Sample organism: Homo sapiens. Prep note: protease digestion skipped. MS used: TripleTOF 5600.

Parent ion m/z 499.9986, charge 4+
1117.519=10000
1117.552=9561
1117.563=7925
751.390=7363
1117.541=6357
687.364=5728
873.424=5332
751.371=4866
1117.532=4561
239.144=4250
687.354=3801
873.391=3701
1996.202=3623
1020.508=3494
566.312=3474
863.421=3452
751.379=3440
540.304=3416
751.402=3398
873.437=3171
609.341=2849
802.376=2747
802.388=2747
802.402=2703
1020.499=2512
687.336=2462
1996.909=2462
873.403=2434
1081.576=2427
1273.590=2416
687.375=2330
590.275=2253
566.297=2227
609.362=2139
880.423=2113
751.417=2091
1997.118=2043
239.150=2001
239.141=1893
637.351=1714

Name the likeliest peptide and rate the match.
VRYFANEPFADFHRVE
Conf.: 99%
Close rivals: nothing close

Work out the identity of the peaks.
ion	m/z
b2-NH3+	239.150
internal FHRV	540.304
b4+	566.312
b5+	637.351
y5+	687.354
b6+	751.390
y6+	802.388
b7-NH3+	863.421
y7+	873.424
b7+	880.423
y8+	1020.499
y9+	1117.541

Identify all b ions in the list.
b4, b5, b6 and b7.

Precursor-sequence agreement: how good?
Referenced to the computed m/z of 499.9971, the error is +3.1 ppm.

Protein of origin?
Sortilin-related receptor (SORL1, Q92673), residues 403 to 418.